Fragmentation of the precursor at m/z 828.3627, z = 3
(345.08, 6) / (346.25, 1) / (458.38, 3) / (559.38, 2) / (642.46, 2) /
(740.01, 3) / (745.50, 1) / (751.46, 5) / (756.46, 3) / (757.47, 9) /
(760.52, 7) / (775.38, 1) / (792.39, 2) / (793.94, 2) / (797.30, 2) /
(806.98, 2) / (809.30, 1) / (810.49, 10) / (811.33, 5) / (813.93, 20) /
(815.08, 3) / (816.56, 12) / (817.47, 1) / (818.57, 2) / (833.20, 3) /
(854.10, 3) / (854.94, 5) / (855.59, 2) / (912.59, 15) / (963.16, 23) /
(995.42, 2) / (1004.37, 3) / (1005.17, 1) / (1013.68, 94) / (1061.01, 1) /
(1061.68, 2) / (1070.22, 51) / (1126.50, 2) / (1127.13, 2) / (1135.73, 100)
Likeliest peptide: NVMITTDDDSDQDATTESGDKPK
Confidence: probable
Runners-up: nothing close
Elemental formula: C98H159N27O46S | Monoisotopic mass: 2482.0653 Da | Explained intensity: 78% | Source protein: Pheromone-processing carboxypeptidase KEX1 (KEX1, P09620) | Species: Saccharomyces cerevisiae | Neutral mass: 2482.066 Da
Annotated peaks: 345.08 b3, 458.38 b4, 559.38 b5, 740.01 y14++, 757.47 b7-H2O or y21+++, 760.52 y7, 797.30 y15++, 854.94 y16++, 912.59 y17++, 963.16 y18++, 1013.68 y19++, 1070.22 y20++, 1135.73 y21++

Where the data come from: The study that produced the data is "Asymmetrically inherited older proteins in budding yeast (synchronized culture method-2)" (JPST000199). Organism: Saccharomyces cerevisiae. Virgin G1 cells cell-surface biotinylated, one synchronized cycle with stable-isotope amino acid labelling of new proteins; mothers and daughters separated; proteins fractionated (24 fractions) and analysed by LC-MS/MS on LTQ Orbitrap. The sample: run type: fraction series; material: daughter cells; time: one synchronized cell cycle from virgin G1 cells; fraction: 1. Protease used: trypsin. Source instrument: LTQ Orbitrap. Fragments were measured at unit resolution, so match them within 0.5 m/z.